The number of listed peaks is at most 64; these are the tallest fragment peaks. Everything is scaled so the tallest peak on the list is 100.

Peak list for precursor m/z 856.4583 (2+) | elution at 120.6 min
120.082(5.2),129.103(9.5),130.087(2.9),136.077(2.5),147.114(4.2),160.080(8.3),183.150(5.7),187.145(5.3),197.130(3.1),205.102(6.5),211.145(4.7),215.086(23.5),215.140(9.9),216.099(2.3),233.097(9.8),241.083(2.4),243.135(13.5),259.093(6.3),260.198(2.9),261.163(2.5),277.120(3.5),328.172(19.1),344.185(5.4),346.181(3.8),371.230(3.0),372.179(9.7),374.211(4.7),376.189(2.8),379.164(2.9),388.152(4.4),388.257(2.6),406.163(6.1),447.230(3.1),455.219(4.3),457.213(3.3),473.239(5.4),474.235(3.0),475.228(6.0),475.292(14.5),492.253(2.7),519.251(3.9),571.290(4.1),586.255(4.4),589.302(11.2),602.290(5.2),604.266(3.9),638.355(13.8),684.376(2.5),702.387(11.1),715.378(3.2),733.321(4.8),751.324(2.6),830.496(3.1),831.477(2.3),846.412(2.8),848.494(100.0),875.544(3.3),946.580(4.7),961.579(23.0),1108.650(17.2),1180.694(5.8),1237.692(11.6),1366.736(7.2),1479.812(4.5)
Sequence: MTLEEFLPIYSQIK - firm, 99%
Molecular formula: C80H126N16O23S; Share of listed intensity explained: 88%; Neutral mass: 1710.902 Da; Order taken from the database: M1-T2, P8-I9
Marked peaks: 147.114 y1+ +K, 260.198 y2+ +I, 388.257 y3+ +Q, 475.292 y4+ +S, 638.355 y5+ +Y, 848.494 y7+ +PI, 961.579 y8+ +L, 1108.650 y9+ +F, 1237.692 y10+ +E, 1366.736 y11+ +E, 1479.812 y12+ +L, 233.097 b2+ +MT, 346.181 b3+ +L, 475.228 b4+ +E, 604.266 b5+ +E, 129.103 y1-H2O+, 130.087 y1-NH3+, 371.230 y3-NH3+, 831.477 y7-NH3+, 215.086 b2-H2O+, 328.172 b3-H2O+, 457.213 b4-H2O+, 586.255 b5-H2O+, 733.321 b6-H2O+, 846.412 b7-H2O+, 205.102 a2+, 447.230 a4+, 183.150 internal LP-CO, 187.145 internal TL-CO, 197.130 internal TL-H2O, 211.145 internal LP, 215.140 internal TL, 216.099 internal SQ, 241.083 internal EE-H2O, 243.135 internal LE, 259.093 internal EE, 261.163 internal FL, 277.120 internal EF, 344.185 internal TLE, 372.179 internal LEE, 374.211 internal PIY, 379.164 internal YSQ, 388.152 internal EEF-H2O, 406.163 internal EEF, 519.251 internal LEEF, 589.302 internal PIYSQ, 702.387 internal PIYSQI, 120.082 immonium F, 136.077 immonium Y

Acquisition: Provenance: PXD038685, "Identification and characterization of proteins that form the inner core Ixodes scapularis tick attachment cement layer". The study covers Ixodes scapularis and Oryctolagus cuniculus. The protein sample was treated with trypsin for digestion. Analysis was carried out on Q Exactive HF.